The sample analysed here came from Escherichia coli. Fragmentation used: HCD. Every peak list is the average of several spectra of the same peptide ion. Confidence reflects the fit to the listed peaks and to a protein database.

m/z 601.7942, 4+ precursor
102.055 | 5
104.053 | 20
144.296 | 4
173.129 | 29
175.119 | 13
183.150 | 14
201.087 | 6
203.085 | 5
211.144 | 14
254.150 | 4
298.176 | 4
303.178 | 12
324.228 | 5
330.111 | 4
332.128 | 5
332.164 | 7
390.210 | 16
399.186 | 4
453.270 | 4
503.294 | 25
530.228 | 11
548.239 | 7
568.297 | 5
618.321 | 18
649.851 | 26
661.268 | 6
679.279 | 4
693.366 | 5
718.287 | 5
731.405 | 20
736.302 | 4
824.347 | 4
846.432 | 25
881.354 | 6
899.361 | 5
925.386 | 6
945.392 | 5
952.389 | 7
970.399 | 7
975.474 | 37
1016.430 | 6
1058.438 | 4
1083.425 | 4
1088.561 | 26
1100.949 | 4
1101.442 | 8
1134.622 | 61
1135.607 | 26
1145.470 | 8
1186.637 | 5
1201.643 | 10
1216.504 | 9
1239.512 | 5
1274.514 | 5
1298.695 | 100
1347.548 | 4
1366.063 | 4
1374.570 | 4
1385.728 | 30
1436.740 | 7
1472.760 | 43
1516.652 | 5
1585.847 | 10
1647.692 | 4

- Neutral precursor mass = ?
  2403.148 Da, calculated as (m/z − 1.00728) × 4.

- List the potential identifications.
  AEEAAEM(+15.99)AISSPLLEDIDLSGAR (0.99)

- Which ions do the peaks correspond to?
  102.055  immonium E
104.053  immonium M
175.119  y1+
183.150  int. PL-CO
201.087  b2+
211.144  int. PL
298.176  int. SPL
303.178  y3+
324.228  int. PLL
332.164  int. M(+15.99)AI
390.210  y4+
453.270  int. PLLE
503.294  y5+
568.297  int. PLLED
618.321  y6+
649.851  y12++
693.366  y13++
731.405  y7+
846.432  y8+
975.474  y9+
1088.561  y10+
1201.643  y11+
1298.695  y12+
1385.728  y13+
1472.760  y14+
1585.847  y15+